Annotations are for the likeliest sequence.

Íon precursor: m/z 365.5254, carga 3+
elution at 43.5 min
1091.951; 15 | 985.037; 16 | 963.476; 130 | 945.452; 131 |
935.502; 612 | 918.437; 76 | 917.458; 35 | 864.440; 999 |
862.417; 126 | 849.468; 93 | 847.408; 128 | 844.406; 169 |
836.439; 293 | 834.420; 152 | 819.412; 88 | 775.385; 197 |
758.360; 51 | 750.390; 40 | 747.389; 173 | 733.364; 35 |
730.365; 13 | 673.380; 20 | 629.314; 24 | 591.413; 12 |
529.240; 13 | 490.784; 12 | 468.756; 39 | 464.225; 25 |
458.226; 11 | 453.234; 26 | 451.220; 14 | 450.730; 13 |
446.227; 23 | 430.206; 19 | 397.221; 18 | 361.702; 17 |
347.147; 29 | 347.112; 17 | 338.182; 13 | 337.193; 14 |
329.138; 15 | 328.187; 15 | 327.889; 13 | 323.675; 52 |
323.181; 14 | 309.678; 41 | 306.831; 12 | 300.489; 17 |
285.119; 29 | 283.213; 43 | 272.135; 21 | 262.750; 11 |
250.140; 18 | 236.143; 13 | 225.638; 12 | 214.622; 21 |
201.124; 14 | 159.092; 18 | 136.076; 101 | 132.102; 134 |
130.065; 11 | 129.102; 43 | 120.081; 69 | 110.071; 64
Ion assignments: y1 (132.102); b2 (272.135); b3 2+ (214.622); b4 2+ (250.140); b5 2+ (323.675); b6 (775.385); b7 (862.417); b5-NH3 (629.314); b6-NH3 (758.360); b7-H2O (844.406); b8-H2O (945.452); a6 (747.389); a7 (834.420); F immonium (120.081)
Leading candidate: RDRAFESTL
Estimated probability: 99%
Alternative assignments: none
Elemental formula: C46H75N15O16
Monoisotopic mass: 1093.5516 Da
Error: +2.5 ppm
Explained intensity: 28%
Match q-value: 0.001
Observed mass: 1093.554 Da

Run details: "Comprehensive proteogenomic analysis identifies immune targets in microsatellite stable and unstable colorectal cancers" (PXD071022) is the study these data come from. Sample from Homo sapiens. Protease: none. Instrument of acquisition: Orbitrap Ascend.